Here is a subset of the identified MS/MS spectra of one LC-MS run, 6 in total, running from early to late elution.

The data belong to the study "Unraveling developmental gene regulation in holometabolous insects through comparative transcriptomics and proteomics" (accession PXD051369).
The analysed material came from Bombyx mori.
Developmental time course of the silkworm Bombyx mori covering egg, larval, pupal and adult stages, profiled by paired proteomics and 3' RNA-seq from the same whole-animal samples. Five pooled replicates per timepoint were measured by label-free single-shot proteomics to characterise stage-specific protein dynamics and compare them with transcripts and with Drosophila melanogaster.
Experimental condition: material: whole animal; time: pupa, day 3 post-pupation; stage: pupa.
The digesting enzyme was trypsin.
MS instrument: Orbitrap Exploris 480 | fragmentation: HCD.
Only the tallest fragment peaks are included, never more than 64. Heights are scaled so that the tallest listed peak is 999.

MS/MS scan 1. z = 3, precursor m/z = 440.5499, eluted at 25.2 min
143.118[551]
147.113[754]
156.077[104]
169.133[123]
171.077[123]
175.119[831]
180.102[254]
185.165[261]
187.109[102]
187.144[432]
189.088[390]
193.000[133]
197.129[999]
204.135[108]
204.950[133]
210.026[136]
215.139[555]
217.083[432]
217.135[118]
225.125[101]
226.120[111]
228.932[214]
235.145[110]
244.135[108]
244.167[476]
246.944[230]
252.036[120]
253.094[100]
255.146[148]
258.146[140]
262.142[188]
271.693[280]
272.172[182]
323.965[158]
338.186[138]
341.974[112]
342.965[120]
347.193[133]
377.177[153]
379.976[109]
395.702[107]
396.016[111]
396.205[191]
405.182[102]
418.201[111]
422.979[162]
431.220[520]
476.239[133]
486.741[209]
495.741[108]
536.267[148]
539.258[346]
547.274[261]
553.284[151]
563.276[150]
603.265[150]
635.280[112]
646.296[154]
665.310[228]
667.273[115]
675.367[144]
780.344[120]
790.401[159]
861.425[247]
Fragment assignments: 147.113 is y1, 215.139 is a2, 225.125 is b2-H2O, 258.146 is y2-H2O, 338.186 is y6(2+), 347.193 is y3, 395.702 is y7(2+), 431.220 is y8(2+), 476.239 is y4, 486.741 is y9-H2O(2+), 495.741 is y9(2+), 539.258 is y10(2+), 547.274 is y5, 675.367 is y6, 790.401 is y7, 861.425 is y8
Best candidate: EISEADKAEAEK
ID confidence: 99%
Monoisotopic mass: 1318.6252 Da
Matched intensity: 29%
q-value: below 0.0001
Protein match: TRASH domain-containing protein (A0A8R2QWM3)
Organism: Bombyx mori

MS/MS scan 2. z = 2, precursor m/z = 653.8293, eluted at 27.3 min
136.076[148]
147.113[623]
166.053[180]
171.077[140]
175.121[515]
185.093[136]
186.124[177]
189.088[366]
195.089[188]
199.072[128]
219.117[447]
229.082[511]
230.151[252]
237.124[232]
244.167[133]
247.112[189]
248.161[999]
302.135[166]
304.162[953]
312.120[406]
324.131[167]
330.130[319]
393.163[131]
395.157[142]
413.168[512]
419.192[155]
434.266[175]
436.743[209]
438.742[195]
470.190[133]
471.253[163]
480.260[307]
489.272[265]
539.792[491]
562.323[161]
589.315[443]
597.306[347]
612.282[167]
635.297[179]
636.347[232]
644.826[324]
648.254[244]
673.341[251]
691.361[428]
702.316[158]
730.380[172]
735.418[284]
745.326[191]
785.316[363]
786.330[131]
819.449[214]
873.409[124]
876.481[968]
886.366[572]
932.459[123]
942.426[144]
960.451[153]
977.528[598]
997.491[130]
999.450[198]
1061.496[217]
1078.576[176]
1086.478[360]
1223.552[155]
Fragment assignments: 147.113 is y1, 186.124 is internal GK, 229.082 is b2, 230.151 is y2-H2O, 248.161 is y2, 302.135 is a3, 312.120 is b3-H2O, 330.130 is b3, 413.168 is b4-H2O, 434.266 is y4, 438.742 is y8(2+), 470.190 is b5-H2O, 480.260 is y9-H2O(2+), 489.272 is y9(2+), 539.792 is y10(2+), 562.323 is y5, 597.306 is y11(2+), 644.826 is parent-H2O(2+), 691.361 is y6, 876.481 is y8, 942.426 is b9-H2O, 977.528 is y9, 1078.576 is y10
Best candidate: [Acetyl]-ADTTGKEQSVTK
ID confidence: 99%
Monoisotopic mass: 1305.6412 Da
Matched intensity: 47%
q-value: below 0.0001
Protein match: DNA-directed RNA polymerases I, II, and III subunit RPABC4 (A0A8R2ASY4)
Organism: Bombyx mori

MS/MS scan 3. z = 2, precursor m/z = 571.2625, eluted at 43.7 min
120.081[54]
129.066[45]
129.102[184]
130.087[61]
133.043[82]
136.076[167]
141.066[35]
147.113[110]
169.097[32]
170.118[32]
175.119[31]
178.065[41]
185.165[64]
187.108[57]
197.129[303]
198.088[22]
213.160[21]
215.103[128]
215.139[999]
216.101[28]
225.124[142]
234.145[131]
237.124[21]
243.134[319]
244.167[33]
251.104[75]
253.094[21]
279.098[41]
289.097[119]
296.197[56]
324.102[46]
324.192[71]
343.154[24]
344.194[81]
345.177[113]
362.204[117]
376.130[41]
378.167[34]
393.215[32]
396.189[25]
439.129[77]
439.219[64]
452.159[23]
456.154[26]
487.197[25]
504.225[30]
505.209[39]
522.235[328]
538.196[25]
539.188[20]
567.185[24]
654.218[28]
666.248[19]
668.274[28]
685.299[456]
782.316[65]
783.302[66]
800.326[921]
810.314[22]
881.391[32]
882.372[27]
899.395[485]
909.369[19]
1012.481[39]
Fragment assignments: 129.102 is y1-H2O, 130.087 is y1-NH3, 133.043 is imm. C(cam), 136.076 is imm. Y, 147.113 is y1, 185.165 is internal LV-CO, 187.108 is internal VD-CO, 213.160 is internal LV, 215.103 is internal VD, 215.139 is a2, 225.124 is b2-H2O, 234.145 is y2, 243.134 is b2, 251.104 is internal DY-CO, 279.098 is internal DY, 289.097 is internal C[Carbamidomethyl]Q, 324.102 is internal YC[Carbamidomethyl], 324.192 is b3-H2O, 343.154 is y5(2+), 344.194 is y3-H2O, 345.177 is y3-NH3, 362.204 is y3, 376.130 is internal C[Carbamidomethyl]QS, 378.167 is internal VDY, 439.129 is internal DYC[Carbamidomethyl], 439.219 is b4-H2O, 452.159 is internal YC[Carbamidomethyl]Q, 504.225 is y4-H2O, 505.209 is y4-NH3, 522.235 is y4, 538.196 is internal VDYC[Carbamidomethyl], 567.185 is internal DYC[Carbamidomethyl]Q, 668.274 is y5-NH3, 685.299 is y5, 782.316 is y6-H2O, 783.302 is y6-NH3, 800.326 is y6, 881.391 is y7-H2O, 882.372 is y7-NH3, 899.395 is y7, 1012.481 is y8
Best candidate: ELVDYC[Carbamidomethyl]QSK
ID confidence: 99%
Monoisotopic mass: 1140.5121 Da
Matched intensity: 86%
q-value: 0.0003

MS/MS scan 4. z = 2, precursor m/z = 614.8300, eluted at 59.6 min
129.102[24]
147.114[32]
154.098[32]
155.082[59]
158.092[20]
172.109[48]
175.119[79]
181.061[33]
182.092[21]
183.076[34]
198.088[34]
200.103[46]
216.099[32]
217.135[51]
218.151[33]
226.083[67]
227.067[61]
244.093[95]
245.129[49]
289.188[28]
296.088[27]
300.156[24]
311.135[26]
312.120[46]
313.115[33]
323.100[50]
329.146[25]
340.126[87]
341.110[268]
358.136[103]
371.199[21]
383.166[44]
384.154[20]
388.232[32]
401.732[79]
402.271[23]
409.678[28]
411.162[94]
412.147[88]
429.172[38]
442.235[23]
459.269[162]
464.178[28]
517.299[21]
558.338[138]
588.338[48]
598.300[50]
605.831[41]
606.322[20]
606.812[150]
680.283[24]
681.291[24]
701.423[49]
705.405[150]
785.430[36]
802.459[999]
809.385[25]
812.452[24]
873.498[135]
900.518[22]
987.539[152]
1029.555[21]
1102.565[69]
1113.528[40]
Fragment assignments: 129.102 is y1-H2O, 147.114 is y1, 172.109 is a2, 182.092 is b2-H2O, 183.076 is b2-NH3, 200.103 is b2, 218.151 is y2, 289.188 is y3, 311.135 is b3-H2O, 312.120 is b3-NH3, 329.146 is b3, 402.271 is y4, 517.299 is y5, 588.338 is y6, 605.831 is parent-H2O(2+), 606.322 is parent-NH3(2+), 701.423 is y7, 809.385 is b8-H2O, 812.452 is y8-NH3, 900.518 is y9, 1029.555 is y10
Best candidate: QAEAQLADLAAK
ID confidence: 90%
Monoisotopic mass: 1227.6459 Da
Matched intensity: 15%
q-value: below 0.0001
Likely also present: QDNAPFVANVR (2+, m/z 615.82): 175.119 is y1, 244.093 is b2, 358.136 is b3, 388.232 is y3, 429.172 is b4, 459.269 is y4, 558.338 is y5, 705.405 is y6, 802.459 is y7, 873.498 is y8, 987.539 is y9, 1102.565 is y10

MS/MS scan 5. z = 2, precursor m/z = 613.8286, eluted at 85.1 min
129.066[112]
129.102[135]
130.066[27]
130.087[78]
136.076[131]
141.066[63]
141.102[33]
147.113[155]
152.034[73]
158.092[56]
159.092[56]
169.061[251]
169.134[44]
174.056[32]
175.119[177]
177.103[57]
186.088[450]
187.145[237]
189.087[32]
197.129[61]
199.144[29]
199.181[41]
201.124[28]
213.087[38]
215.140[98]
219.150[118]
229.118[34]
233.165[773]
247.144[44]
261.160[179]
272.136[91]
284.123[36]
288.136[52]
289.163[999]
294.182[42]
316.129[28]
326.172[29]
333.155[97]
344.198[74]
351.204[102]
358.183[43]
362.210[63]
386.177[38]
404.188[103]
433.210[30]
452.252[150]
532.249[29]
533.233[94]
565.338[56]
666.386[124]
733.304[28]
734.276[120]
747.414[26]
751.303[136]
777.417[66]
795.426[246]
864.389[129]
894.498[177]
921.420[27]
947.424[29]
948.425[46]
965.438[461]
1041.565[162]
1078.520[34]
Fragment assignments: 129.102 is y1-H2O, 130.087 is y1-NH3, 147.113 is y1, 158.092 is a2, 169.061 is b2-NH3, 186.088 is b2, 294.182 is y2, 316.129 is b3-NH3, 333.155 is b3, 351.204 is y3, 452.252 is y4, 565.338 is y5, 666.386 is y6, 777.417 is y7-H2O, 795.426 is y7, 894.498 is y8, 1041.565 is y9
Best candidate: GQFVETLTGFK
ID confidence: 90%
Monoisotopic mass: 1225.6343 Da
Matched intensity: 31%
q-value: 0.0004
Protein match: Phosphoglucomutase-2 (A0A8R2AMJ2)
Organism: Bombyx mori

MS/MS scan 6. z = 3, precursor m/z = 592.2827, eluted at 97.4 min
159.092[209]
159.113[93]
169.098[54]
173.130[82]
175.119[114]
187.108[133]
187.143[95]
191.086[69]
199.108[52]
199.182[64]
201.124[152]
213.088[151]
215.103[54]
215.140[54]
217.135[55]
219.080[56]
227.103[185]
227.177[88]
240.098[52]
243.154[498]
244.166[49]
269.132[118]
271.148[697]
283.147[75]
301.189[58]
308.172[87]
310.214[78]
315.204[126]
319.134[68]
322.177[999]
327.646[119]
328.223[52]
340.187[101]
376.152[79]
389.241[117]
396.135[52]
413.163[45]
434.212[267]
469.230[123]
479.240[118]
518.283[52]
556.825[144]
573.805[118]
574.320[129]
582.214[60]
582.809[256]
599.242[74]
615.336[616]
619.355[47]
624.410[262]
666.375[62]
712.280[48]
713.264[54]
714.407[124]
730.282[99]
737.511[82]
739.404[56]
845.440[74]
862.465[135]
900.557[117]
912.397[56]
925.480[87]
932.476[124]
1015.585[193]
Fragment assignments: 159.092 is imm. W, 308.172 is y5(2+), 322.177 is internal PEL-H2O, 340.187 is internal PEL, 389.241 is y3, 396.135 is b3-NH3, 413.163 is b3, 469.230 is internal PELE, 518.283 is y4, 582.214 is b4-NH3, 599.242 is b4, 615.336 is y5, 714.407 is y6, 730.282 is b5, 845.440 is y7, 932.476 is y8
Best candidate: QHM[Oxidation]WMLSMVPELEK
ID confidence: 99%
Monoisotopic mass: 1773.8252 Da
Matched intensity: 34%
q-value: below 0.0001
Likely also present: APDYLPLLGPK (2+, m/z 592.34): 169.098 is b2, 244.166 is y2, 301.189 is y3, 624.410 is y6, 900.557 is y8, 1015.585 is y9